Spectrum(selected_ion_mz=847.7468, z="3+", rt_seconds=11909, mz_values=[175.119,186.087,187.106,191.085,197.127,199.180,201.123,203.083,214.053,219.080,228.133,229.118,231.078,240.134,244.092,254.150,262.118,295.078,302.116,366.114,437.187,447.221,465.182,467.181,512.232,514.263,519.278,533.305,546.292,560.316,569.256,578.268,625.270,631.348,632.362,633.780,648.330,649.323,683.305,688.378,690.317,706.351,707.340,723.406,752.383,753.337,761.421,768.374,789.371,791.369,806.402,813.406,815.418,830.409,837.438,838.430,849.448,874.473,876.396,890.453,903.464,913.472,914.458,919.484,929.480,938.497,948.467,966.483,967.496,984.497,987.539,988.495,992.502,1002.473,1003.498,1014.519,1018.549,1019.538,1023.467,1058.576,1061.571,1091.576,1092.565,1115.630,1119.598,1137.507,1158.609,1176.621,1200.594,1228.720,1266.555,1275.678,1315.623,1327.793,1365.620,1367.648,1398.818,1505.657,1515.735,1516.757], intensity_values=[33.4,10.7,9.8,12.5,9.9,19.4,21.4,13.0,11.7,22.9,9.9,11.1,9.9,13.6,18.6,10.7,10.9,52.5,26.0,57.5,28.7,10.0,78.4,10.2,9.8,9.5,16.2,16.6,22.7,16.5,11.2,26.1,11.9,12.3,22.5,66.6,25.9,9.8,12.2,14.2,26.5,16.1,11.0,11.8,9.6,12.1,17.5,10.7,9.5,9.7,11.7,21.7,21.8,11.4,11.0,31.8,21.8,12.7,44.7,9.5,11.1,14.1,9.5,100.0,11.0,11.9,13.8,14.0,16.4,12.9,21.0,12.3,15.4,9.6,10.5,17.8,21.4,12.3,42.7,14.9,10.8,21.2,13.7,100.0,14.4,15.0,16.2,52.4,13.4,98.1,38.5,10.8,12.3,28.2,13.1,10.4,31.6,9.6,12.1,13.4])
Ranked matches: {"[Carbamidomethyl]-RPESYWFNEVGTVASIDTSGIR": "35%", "RPE[Carbamidomethyl]SYWFNEVGTVASIDTSGIR": "20%"}
The fragments leave the site open.
Peak labels (top candidate): y9+ at 919.48; b9++ at 633.78; y12+ at 1176.62; b6+ at 876.40; b7+ at 1023.47; b9+ at 1266.56; y1+ at 175.12; b5+ at 690.32; y6+ at 648.33; y10+ at 1018.55; y7+ at 761.42; y5+ at 533.31; y12-H2O+ at 1158.61; b8+ at 1137.51; y11+ at 1119.60; b10+ at 1365.62; b10++ at 683.31; b12-H2O++ at 753.34; b9-NH3++ at 625.27; b8++ at 569.26; y13+ at 1275.68; b7++ at 512.23

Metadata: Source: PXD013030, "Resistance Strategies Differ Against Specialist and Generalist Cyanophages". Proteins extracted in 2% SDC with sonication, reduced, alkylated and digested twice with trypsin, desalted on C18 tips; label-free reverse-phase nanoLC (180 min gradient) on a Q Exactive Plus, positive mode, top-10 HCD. Conditions of this sample: organism: Synechococcus; treatment: cyanophage infection. Cleaved with trypsin. Fragmentation = HCD.